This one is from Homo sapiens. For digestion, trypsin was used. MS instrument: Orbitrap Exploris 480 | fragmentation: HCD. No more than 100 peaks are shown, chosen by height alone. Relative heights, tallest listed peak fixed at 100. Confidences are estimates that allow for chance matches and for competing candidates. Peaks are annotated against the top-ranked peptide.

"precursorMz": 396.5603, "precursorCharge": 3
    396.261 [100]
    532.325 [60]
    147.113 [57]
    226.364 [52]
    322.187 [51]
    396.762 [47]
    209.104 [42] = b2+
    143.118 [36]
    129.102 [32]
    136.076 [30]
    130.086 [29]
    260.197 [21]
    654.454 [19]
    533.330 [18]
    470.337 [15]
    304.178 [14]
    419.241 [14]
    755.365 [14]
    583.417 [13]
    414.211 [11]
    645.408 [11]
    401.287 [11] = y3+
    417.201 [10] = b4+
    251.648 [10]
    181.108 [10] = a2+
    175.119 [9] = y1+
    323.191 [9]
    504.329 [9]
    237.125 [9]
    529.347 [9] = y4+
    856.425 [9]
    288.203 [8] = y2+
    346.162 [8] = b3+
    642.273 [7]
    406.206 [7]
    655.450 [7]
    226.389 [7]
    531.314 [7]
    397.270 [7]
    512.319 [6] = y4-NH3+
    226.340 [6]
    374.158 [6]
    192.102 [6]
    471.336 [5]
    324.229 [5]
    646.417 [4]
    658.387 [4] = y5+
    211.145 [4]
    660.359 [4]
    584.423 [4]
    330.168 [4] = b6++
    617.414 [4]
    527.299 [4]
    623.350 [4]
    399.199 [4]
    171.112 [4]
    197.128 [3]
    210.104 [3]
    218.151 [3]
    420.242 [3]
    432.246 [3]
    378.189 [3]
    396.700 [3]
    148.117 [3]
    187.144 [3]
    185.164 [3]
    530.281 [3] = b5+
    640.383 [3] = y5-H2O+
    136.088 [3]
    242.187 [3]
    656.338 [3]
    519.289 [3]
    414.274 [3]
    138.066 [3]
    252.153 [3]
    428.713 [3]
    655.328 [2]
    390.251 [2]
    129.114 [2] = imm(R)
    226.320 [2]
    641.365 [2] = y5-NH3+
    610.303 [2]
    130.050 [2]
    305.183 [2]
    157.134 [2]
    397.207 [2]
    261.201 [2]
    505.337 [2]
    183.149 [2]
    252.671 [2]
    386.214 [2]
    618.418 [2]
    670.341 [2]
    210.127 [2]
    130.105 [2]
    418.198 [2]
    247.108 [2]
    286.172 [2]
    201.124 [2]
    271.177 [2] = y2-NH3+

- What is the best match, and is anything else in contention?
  {"AHHALEQLIR": "99%"}
Probable co-eluting peptide: HAIPIIK, charge 2, m/z 396.26; its peaks: y1+ 147.113, y2+ 260.197, b3+ 322.187, b4+ 419.241, y4+ 470.337, b5+ 532.325, y5+ 583.417, b6+ 645.408, y6+ 654.454